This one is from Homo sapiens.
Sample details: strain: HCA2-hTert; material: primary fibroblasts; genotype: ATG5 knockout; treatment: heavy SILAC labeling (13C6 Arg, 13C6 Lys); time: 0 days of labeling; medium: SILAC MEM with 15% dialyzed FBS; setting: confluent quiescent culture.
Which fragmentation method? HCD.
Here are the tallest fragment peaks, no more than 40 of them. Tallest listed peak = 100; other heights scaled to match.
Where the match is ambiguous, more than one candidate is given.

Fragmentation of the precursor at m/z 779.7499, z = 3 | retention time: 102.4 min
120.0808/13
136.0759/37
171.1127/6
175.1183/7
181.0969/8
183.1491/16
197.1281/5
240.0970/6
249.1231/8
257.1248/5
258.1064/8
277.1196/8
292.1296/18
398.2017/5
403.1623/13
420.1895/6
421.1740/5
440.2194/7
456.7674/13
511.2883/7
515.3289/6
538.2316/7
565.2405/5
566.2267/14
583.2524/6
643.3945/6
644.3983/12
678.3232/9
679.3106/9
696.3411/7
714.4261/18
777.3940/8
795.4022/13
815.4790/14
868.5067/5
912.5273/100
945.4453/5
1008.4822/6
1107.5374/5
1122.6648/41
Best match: QQYYLVYQEPIPTAQLVQR (prob. 99%)
Modifications: none; Formula: C108H165N27O31; Mass error: +4.9 ppm; Bond coverage: 12 of 18; From protein: Proteasome subunit alpha type-2 (PSMA2, P25787); Position in protein: 95-113; Protein's organism: Homo sapiens; Order taken from the database: Y7-E9, P10-I11, L16-Q18
Annotation:
ion	m/z
imm(Y)	136.0759
y1+	175.1183
b2-NH3+	240.0970
b2+	257.1248
QE internal	258.1064
QY internal	292.1296
PTAQ internal	398.2017
b3-NH3+	403.1623
b3+	420.1895
YQE internal	421.1740
YYL internal	440.2194
y8++	456.7674
PTAQL internal	511.2883
y4+	515.3289
b4-H2O+	565.2405
b4-NH3+	566.2267
b4+	583.2524
y5+	643.3945
b5-H2O+	678.3232
b5-NH3+	679.3106
b5+	696.3411
y6+	714.4261
b6-H2O+	777.3940
b6+	795.4022
y7+	815.4790
y8+	912.5273
y10+	1122.6648